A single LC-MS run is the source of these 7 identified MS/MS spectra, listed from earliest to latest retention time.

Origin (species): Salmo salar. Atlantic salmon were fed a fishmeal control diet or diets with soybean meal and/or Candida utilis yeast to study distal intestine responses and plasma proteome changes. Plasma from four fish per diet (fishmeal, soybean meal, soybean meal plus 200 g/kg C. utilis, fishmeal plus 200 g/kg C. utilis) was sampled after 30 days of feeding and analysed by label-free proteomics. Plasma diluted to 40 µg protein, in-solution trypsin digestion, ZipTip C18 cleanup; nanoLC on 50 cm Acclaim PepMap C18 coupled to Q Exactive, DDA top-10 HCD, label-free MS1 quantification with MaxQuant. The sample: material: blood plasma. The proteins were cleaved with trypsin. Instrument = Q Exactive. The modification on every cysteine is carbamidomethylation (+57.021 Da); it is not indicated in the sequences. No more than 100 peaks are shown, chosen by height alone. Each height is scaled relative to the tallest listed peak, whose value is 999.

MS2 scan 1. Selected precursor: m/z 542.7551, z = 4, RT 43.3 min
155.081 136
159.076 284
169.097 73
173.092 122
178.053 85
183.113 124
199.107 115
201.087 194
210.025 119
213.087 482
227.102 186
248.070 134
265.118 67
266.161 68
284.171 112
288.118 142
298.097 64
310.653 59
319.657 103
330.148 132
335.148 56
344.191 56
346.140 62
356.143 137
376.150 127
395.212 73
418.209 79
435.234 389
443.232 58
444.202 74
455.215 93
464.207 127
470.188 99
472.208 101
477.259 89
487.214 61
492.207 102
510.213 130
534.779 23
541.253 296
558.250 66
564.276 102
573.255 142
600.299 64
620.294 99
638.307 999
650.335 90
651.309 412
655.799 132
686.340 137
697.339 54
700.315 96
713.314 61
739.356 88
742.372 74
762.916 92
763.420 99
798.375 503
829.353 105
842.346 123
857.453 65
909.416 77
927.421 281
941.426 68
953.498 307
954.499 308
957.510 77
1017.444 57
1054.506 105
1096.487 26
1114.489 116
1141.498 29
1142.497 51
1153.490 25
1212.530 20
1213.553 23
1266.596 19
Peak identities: [(284.17, "y2"), (444.20, "y3"), (638.31, "y5"), (319.66, "y5²⁺"), (739.36, "y6"), (1017.44, "y8"), (1114.49, "y9"), (600.30, "b5"), (1054.51, "b9"), (266.16, "y2-H2O"), (1096.49, "y9-H2O")]
Candidate sequences:
1) IDEKNPEEVPDYTPPCHK | secure, 99%
Molecular formula: C94H142N24O33S
Calculated monoisotopic mass: 2166.9892 Da
Organism: Salmo salar
Observed mass: 2166.991 Da

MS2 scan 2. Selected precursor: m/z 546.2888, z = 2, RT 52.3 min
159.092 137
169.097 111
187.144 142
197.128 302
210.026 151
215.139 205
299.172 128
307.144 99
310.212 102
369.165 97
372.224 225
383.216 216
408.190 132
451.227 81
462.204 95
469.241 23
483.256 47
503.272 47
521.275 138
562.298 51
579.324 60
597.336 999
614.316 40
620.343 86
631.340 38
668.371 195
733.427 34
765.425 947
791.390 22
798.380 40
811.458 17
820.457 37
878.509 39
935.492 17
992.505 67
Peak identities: [(307.14, "y2"), (408.19, "y3"), (521.28, "y4"), (620.34, "y5"), (733.43, "y6"), (820.46, "y7"), (935.49, "y8"), (992.51, "y9")]
Candidate sequences:
1) VGDSLVLTCK | probable, 90%
Molecular formula: C46H82N12O16S
Calculated monoisotopic mass: 1090.5692 Da
Organism: Salmo salar
Observed mass: 1090.563 Da
Apparently also in the isolation window: LTIPAPQGPAK/2 at m/z 546.83, with b2 215.14, y4 372.22, y6 597.34, y7 668.37, y8 765.43, y9 878.51

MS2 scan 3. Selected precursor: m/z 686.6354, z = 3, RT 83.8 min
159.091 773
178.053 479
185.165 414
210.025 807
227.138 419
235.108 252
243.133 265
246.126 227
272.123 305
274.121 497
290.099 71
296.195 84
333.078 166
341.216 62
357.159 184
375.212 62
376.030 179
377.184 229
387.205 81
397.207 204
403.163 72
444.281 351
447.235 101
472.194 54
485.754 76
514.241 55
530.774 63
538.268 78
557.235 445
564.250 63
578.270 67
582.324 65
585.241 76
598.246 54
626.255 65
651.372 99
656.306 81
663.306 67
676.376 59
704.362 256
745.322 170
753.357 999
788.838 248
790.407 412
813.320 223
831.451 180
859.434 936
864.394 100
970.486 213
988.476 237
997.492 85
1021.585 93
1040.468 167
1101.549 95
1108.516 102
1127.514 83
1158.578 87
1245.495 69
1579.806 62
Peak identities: [(397.21, "y3"), (557.24, "y4"), (656.31, "y5"), (753.36, "y6"), (377.18, "y6²⁺"), (1040.47, "y9"), (564.25, "y10²⁺"), (274.12, "b2"), (387.21, "b3"), (745.32, "b7"), (864.39, "y7-H2O"), (246.13, "a2"), (357.16, "internal-PVC"), (403.16, "internal-CLE"), (159.09, "immonium W")]
Candidate sequences:
1) ICLEGGDWSGTEPVCYSK | secure, 99%
Molecular formula: C88H132N22O31S2
Calculated monoisotopic mass: 2056.8870 Da
Organism: Salmo salar
Observed mass: 2056.884 Da

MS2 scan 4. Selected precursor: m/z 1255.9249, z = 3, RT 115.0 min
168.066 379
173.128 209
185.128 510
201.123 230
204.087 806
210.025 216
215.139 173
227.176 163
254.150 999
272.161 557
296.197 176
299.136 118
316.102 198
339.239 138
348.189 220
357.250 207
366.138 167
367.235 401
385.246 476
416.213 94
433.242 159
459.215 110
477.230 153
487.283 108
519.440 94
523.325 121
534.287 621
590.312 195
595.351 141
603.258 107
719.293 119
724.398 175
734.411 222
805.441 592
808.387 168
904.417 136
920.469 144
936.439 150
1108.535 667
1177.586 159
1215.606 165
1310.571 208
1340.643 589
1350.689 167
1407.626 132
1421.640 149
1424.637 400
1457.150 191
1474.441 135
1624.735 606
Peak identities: [(433.24, "y4"), (534.29, "y5"), (734.41, "y7"), (805.44, "y8"), (920.47, "y9"), (1108.54, "y11"), (1310.57, "y13"), (1424.64, "y14"), (1624.74, "y16"), (185.13, "b2"), (272.16, "b3"), (385.25, "b4"), (201.12, "y2-NH3"), (416.21, "y4-NH3"), (1407.63, "y14-NH3"), (254.15, "b3-H2O"), (367.24, "b4-H2O"), (595.35, "b6-NH3"), (357.25, "a4"), (215.14, "internal-TI"), (227.18, "internal-IL")]
Candidate sequences:
1) LASILNLEAMCVEGSHDSTISLNSDGMDASITNTAK | probable, 90%
Molecular formula: C154H257N43O60S3
Calculated monoisotopic mass: 3764.7543 Da
Organism: Salmo salar
Observed mass: 3764.753 Da

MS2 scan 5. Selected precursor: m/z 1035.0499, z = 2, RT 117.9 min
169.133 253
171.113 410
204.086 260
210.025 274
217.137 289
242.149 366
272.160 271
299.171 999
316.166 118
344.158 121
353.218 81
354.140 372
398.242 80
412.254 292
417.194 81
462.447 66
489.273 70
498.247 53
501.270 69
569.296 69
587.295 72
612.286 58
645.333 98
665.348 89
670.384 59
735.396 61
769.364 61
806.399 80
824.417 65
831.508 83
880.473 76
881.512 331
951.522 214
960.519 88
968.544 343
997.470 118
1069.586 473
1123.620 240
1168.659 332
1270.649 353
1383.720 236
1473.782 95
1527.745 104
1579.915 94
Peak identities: [(665.35, "y6"), (880.47, "y8"), (951.52, "y9"), (1270.65, "y12"), (1383.72, "y13"), (171.11, "b2"), (272.16, "b3"), (587.30, "b6"), (569.30, "b6-H2O"), (242.15, "internal-GLA"), (417.19, "internal-TISD")]
Candidate sequences:
1) AVTISDVITSMASKYNGLAK | probable, 90%
Molecular formula: C90H153N23O30S
Calculated monoisotopic mass: 2068.0874 Da
Observed mass: 2068.085 Da

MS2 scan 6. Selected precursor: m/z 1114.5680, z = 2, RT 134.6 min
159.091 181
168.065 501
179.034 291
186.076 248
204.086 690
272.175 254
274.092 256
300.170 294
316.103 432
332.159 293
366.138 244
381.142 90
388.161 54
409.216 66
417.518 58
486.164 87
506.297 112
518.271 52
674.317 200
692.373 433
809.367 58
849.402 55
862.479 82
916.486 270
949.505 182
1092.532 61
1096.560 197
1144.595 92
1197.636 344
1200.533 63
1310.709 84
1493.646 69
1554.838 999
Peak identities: [(409.22, "y3"), (692.37, "y6"), (862.48, "y8"), (949.51, "y9"), (1096.56, "y10"), (1197.64, "y11"), (1310.71, "y12"), (1554.84, "y14"), (674.32, "b6"), (332.16, "internal-PAY")]
Candidate sequences:
1) LNDPAYPFITFSGIPSVSFR | probable, 90%
Molecular formula: C106H154N24O29
Calculated monoisotopic mass: 2227.1314 Da
Organism: Salmo salar
Observed mass: 2227.121 Da

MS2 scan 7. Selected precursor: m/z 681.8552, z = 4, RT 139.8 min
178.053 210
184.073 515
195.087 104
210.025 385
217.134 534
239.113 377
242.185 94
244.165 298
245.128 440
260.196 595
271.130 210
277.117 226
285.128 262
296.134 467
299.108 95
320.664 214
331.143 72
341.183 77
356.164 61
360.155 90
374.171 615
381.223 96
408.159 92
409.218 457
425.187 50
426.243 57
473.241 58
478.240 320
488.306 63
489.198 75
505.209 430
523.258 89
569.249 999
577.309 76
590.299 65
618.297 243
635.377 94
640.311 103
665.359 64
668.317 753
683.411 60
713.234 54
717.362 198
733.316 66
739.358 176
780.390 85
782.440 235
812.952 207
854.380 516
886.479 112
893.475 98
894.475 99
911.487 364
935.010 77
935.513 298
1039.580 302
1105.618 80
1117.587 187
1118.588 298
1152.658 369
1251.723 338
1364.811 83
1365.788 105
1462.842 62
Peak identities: [(260.20, "y2"), (488.31, "y4"), (635.38, "y5"), (782.44, "y6"), (239.11, "b2"), (296.13, "b3"), (409.22, "b4"), (569.25, "b5"), (285.13, "b5²⁺"), (668.32, "b6"), (739.36, "b7"), (854.38, "b8"), (242.19, "y2-H2O"), (381.22, "a4"), (331.14, "internal-GIC"), (360.16, "internal-DPF"), (374.17, "internal-PFE"), (489.20, "internal-DPFE")]
Candidate sequences:
1) THGICVADPFEM(ox)IVLKDFFIDLK | probable, 90%
Molecular formula: C126H194N28O35S2
Calculated monoisotopic mass: 2723.3703 Da
Organism: Salmo salar
Observed mass: 2723.392 Da